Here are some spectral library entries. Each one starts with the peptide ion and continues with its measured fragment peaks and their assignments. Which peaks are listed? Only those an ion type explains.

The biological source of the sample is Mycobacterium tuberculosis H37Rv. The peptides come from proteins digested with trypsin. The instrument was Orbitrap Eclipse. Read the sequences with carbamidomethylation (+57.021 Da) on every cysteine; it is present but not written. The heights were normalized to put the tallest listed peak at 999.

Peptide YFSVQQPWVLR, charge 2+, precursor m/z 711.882
120.0807 476 [imm F]
136.0757 473 [imm Y]
158.0924 69 [y1-NH3]
159.0909 72 [imm W]
159.1126 101 [internal-SV-CO]
175.1187 309 [y1]
187.1084 98 [internal-SV]
226.1184 147 [internal-QP]
228.1332 60 [internal-VQ]
257.1245 69 [internal-QQ]
271.1776 90 [y2-NH3]
283.1447 700 [a2]
288.2052 159 [y2]
311.1392 222 [b2]
380.1622 306 [b3-H2O]
398.1669 132 [b3]
479.2333 80 [b4-H2O]
670.4071 741 [y5]
798.4675 458 [y6]
909.5093 85 [y7-NH3]
926.5231 707 [y7]
1095.5930 99 [y9-NH3]
1112.6241 999 [y9]
Assignment confidence: 99%